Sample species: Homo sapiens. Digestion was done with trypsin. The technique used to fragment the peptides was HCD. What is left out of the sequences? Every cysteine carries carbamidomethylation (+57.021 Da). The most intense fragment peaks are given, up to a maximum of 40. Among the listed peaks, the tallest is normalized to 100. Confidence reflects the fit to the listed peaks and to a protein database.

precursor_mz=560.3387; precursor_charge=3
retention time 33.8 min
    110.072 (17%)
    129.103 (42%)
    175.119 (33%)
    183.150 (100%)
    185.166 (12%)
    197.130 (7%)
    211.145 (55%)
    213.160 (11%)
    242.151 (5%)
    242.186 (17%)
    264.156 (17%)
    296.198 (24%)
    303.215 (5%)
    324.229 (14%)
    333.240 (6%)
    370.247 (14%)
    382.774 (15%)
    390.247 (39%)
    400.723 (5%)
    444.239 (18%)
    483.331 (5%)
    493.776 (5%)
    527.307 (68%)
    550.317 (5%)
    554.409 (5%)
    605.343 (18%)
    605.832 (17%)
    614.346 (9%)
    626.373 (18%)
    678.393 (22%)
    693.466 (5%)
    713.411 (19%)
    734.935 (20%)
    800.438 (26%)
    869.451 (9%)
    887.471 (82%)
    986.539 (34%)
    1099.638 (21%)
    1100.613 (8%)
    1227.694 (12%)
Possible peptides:
1) PILKQLVSSSVHSKR | very strong
Monoisotopic mass: 1677.9890 Da
Explained intensity: 84%
Backbone bonds with an ion: 13 of 14
Protein's organism: Homo sapiens
Precursor neutral mass: 1677.994 Da
Fragment assignments: imm. H at 110.07, y1 at 175.12, a2 at 183.15, internal LV-28 at 185.17, b2 at 211.15, internal LV at 213.16, internal QL at 242.15, internal LK at 242.19, y4^2 at 264.16, y2 at 303.22, b3 at 324.23, internal LKQ at 370.25, y3 at 390.25, y7^2 at 400.72, y8^2 at 444.24, internal ILKQ at 483.33, y9^2 at 493.78, y4 at 527.31, y10^2 at 550.32, y11-18^2 at 605.34, y11-17^2 at 605.83, y11^2 at 614.35, y5 at 626.37, y12^2 at 678.39, b6 at 693.47, y6 at 713.41, y13^2 at 734.94, y7 at 800.44, y8 at 887.47, y9 at 986.54, y11 at 1227.69